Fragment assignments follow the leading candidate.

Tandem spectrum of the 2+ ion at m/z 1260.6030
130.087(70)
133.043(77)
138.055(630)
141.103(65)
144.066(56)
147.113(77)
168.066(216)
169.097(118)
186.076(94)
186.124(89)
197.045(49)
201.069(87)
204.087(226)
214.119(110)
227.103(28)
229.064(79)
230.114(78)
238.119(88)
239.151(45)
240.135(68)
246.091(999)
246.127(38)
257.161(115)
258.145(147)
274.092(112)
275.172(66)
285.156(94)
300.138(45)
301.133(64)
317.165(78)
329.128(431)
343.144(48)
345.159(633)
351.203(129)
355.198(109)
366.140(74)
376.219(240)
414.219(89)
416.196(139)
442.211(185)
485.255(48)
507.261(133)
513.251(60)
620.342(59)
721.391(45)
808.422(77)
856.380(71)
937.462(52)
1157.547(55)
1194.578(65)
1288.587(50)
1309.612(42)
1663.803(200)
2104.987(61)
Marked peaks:
130.087	y_1-NH3
133.043	imm. C(cam)
141.103	int(AP-CO)
147.113	y_1
169.097	int(AP)
186.124	int(NV-CO)
214.119	int(NV)
227.103	int(PE)
229.064	b_2-NH3
230.114	int(TQ)
240.135	int(APA)
246.091	b_2
257.161	y_2-H2O
258.145	y_2-NH3
275.172	y_2
285.156	int(NVA)
317.165	a_3
329.128	int(PAC[Carbamidomethyl])
345.159	b_3
355.198	int(PEK)
376.219	y_3
416.196	b_4
442.211	int(PAC[Carbamidomethyl]L)
485.255	a_5
507.261	y_4
513.251	b_5
620.342	y_5
721.391	y_6
808.422	y_7
937.462	y_8
1194.578	y_10
1309.612	y_11
1663.803	y_14
2104.987	y_18
Call: MNVAPAC[Carbamidomethyl]LPEKDWAESTLMTQK (0.99)
Formula: C108H174N28O35S3
Calculated mass: 2519.1859 Da
Error: +2.2 ppm
Matched intensity: 69%
Bonds covered: 15 of 21
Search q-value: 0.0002
Order not fixed by the main ion series: M1-N2, A6-L8, P9-K11, W13-A14

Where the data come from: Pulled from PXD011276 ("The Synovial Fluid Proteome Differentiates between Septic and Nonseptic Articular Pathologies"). In terms of species, the sample is from Equus caballus. The sample: material: synovial fluid; health: osteochondrosis; extract: ProteoMiner low-abundance protein enrichment, on-bead tryptic digest. The proteins had been digested by trypsin. Spectra were acquired on Q Exactive.